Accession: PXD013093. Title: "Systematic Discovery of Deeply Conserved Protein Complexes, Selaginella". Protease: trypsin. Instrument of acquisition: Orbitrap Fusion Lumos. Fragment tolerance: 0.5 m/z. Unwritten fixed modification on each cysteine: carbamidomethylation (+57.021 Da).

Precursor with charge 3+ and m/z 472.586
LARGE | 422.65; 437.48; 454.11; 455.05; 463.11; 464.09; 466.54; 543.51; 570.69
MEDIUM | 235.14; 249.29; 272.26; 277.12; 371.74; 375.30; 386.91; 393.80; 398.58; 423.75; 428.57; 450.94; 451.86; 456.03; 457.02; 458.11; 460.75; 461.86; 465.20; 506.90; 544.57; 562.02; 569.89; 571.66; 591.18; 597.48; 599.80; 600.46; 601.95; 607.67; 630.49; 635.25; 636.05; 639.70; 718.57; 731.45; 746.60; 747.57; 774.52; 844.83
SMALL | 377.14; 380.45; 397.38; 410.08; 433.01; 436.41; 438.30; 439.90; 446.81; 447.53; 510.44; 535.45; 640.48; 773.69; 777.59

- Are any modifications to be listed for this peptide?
  No, there is none to report.

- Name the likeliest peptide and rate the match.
  FEKPHFSPALSR (confidence 0.99)

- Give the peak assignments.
  375.30 (y3), 543.51 (y5), 630.49 (y6), 777.59 (y7), 458.11 (y8++), 570.69 (y10++), 635.25 (y11++), 277.12 (b2), 393.80 (b6++), 437.48 (b7++), 249.29 (a2), 544.57 (y5 isotope)

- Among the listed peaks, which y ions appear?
  y3, y5, y6, y7, y8, y10 and y11.

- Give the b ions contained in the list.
  b2, b6 and b7.

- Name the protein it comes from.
  Haloacid dehalogenase-like hydrolase domain-containing protein (SELMODRAFT_120656, D8SMJ5), residues 118 to 129 (shared; other genes: 1).